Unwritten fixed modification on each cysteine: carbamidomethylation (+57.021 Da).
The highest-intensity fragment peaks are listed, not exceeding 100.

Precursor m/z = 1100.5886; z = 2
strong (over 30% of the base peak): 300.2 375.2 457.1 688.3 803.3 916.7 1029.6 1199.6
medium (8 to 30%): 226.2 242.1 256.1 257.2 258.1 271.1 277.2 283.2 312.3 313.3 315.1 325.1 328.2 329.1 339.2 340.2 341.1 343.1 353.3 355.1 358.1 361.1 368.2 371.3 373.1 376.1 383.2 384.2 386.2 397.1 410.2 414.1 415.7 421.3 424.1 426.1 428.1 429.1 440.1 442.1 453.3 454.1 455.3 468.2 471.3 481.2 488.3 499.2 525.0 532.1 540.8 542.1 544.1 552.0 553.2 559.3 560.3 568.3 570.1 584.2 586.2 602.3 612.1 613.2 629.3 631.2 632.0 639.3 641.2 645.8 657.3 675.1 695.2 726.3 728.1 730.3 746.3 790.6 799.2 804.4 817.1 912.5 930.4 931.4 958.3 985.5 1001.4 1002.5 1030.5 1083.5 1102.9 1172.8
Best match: AALDAGASCLAVAILDEAISLR - 99%
PTMs: only the fixed ones | Matched intensity: 38% | Cleavages seen: 12 of 21 | Protein match: Alanine racemase 1 (alr1, P10725) | Protein positions: 55-76 | Protein's organism: Bacillus subtilis
Interpreted peaks:
- 375.2: y3
- 488.3: y4
- 559.3: y5
- 688.3: y6
- 803.3: y7
- 1199.6: y11
- 256.1: b3
- 371.3: b4
- 442.1: b5
- 499.2: b6
- 657.3: b8
- 930.4: b10
- 1001.4: b11
- 271.1: y2-NH3
- 358.1: y3-NH3
- 1083.5: y10-NH3
- 424.1: b5-H2O
- 481.2: b6-H2O
- 639.3: b8-H2O
- 799.2: b9-H2O
- 414.1: a5
- 629.3: a8
- 471.3: y4-NH3 or a6
- 1029.6: y9 or y20²⁺
- 376.1: y3 isotope
- 804.4: y7 isotope
- 931.4: b10 isotope
- 1002.5: b11 isotope

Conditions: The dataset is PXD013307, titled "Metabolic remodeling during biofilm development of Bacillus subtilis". Sample: Bacillus subtilis subsp. subtilis NCIB 3610 = ATCC 6051 = DSM 10. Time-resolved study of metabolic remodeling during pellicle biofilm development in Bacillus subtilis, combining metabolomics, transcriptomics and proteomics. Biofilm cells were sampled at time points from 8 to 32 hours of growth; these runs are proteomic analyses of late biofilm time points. Conditions of this sample: strain: NCIB 3610; material: pellicle biofilm cells; time: 28 h. The digestion used trypsin. Fragmented using HCD. Fragment masses are of low resolution, good to about 0.5 m/z.